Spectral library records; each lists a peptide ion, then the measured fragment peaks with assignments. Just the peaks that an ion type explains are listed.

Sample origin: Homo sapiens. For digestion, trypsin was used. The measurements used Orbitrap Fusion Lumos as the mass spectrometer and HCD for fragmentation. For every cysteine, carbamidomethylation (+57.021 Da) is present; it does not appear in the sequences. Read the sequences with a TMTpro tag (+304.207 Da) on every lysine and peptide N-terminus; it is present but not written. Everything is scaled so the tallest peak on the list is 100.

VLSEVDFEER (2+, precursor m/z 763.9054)
120.081 <14> [immonium F],
158.092 <6> [y(1)-NH3],
175.119 <41> [y(1)],
277.118 <4> [int. FE],
287.135 <9> [y(2)-NH3],
304.161 <54> [y(2)],
305.214 <13> [cleaved tag],
376.288 <15> [a(1)],
404.283 <35> [b(1)],
433.204 <4> [y(3)],
517.368 <17> [b(2)],
563.247 <4> [y(4)-NH3],
580.272 <100> [y(4)],
604.400 <6> [b(3)],
678.273 <4> [y(5)-NH3],
695.299 <6> [y(5)],
705.448 <3> [a(4)],
733.441 <22> [b(4)],
754.899 <6> [prec-H2O 2+],
794.367 <19> [y(6)],
832.510 <13> [b(5)],
923.411 <5> [y(7)],
947.536 <56> [b(6)],
1010.441 <20> [y(8)],
1094.604 <7> [b(7)],
1123.524 <42> [y(9)],
1223.645 <14> [b(8)]
Match confidence: 99%